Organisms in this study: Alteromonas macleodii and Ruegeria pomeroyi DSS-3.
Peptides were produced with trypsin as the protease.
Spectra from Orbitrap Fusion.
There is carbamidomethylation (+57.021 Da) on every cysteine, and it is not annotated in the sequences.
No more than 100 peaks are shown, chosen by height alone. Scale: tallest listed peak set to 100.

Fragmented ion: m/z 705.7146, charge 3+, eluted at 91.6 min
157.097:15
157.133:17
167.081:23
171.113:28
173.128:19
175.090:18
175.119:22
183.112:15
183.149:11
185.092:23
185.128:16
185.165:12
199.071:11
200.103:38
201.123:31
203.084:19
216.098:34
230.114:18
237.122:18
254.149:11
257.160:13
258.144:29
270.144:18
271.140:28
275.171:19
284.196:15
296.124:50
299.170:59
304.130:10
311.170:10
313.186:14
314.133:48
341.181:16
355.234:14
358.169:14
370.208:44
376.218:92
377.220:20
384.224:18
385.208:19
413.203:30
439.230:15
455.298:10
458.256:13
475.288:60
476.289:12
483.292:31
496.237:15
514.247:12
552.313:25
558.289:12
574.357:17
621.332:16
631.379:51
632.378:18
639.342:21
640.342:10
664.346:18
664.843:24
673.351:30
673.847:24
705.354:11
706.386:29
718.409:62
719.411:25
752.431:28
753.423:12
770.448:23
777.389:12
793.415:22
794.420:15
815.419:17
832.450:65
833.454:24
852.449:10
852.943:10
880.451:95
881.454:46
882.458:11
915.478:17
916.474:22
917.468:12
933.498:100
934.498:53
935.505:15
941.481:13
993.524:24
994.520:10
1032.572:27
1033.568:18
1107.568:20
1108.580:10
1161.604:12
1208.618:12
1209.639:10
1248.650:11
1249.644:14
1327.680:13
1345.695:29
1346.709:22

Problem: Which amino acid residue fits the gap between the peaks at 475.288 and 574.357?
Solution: Spacing 99.069 -> valine (V), residue mass 99.068.

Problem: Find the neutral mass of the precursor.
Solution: Evaluating 3 × (m/z − 1.00728) gives 2114.122 Da.

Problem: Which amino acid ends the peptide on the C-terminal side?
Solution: K, lysine.

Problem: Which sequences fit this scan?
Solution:
1. VAQALSSLPSEVTNSGVVTQK 99%

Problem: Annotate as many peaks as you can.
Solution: 157.097 (int GV), 157.133 (int AL-CO), 167.081 (int PS-H2O), 171.113 (b2), 173.128 (int LS-CO), 183.112 (int LS-H2O), 185.092 (int PS), 185.128 (int AL), 200.103 (int AQ), 201.123 (int LS), 216.098 (int TN), 230.114 (int TQ), 257.160 (y2-H2O), 258.144 (y2-NH3), 271.140 (int AQA), 275.171 (y2), 296.124 (int PSE-H2O), 299.170 (b3), 313.186 (int QAL), 314.133 (int PSE), 358.169 (int NSGV), 370.208 (b4), 376.218 (y3), 377.220 (y3 isotope), 384.224 (int AQAL), 385.208 (int SSLP), 413.203 (int PSEV), 455.298 (a5), 458.256 (y4-NH3), 475.288 (y4), 476.289 (y4 isotope), 483.292 (b5), 514.247 (int PSEVT), 552.313 (b6-H2O), 574.357 (y5), 631.379 (y6), 632.378 (y6 isotope), 639.342 (b7-H2O), 640.342 (b7-H2O isotope), 664.346 (y13-H2O++), 664.843 (y13-NH3++), 673.351 (y13++), 673.847 (y13++ isotope), 718.409 (y7), 719.411 (y7 isotope), 752.431 (b8-H2O), 770.448 (b8), 815.419 (y8-NH3), 832.450 (y8), 833.454 (y8 isotope), 915.478 (y9-H2O), 916.474 (y9-NH3), 933.498 (y9), 934.498 (y9 isotope), 935.505 (y9 2nd isotope), 1032.572 (y10), 1033.568 (y10 isotope), 1161.604 (y11), 1248.650 (y12), 1249.644 (y12 isotope), 1327.680 (y13-H2O), 1345.695 (y13), 1346.709 (y13 isotope)